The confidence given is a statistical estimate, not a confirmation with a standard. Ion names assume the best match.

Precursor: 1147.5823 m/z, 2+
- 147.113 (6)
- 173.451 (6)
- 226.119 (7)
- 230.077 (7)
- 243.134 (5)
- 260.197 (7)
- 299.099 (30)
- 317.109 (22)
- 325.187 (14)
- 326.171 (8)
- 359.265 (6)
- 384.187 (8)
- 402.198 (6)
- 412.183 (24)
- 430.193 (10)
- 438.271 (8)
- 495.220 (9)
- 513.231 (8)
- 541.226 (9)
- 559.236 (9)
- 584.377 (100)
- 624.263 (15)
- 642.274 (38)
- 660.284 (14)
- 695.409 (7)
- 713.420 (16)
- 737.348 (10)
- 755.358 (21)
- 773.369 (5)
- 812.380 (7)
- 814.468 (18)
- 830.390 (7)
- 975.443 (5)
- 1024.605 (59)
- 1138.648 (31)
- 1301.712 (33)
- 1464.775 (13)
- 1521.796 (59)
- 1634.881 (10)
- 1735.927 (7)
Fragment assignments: [(147.113, "y1"), (226.119, "internal-PQ"), (230.077, "b3"), (243.134, "internal-IE"), (260.197, "y2"), (299.099, "b4-H2O"), (317.109, "b4"), (325.187, "internal-NPL"), (359.265, "y3"), (402.198, "a5"), (412.183, "b5-H2O"), (430.193, "b5"), (438.271, "internal-PQVI"), (541.226, "b6-H2O"), (559.236, "b6"), (584.377, "y5"), (642.274, "b7-H2O"), (660.284, "b7"), (695.409, "y6-H2O"), (713.420, "y6"), (755.358, "b8-H2O"), (773.369, "b8"), (812.380, "b9-H2O"), (814.468, "y7"), (830.390, "b9"), (975.443, "b10-H2O"), (1024.605, "y9"), (1138.648, "y10"), (1301.712, "y11"), (1464.775, "y12"), (1521.796, "y13"), (1634.881, "y14"), (1735.927, "y15")]
Assignment: DGGSIETIGYYNPLTEPQVIK (firm)
Mods: none | Matched intensity: 91% | Backbone bonds with an ion: 16 of 20 | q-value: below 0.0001 | Taxon: Sulfurospirillum multivorans | Precursor neutral mass: 2293.150 Da | Order not fixed by the main ion series: D1-G3, P13-L14, P17-Q18

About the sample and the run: The study covers Sulfurospirillum multivorans and Sulfurospirillum cavolei NBRC 109482. Sample details: material: cells; extract: crude extract, short SDS gel cleanup. Digestion enzyme: trypsin. Spectra from Orbitrap Fusion, fragmentation method HCD.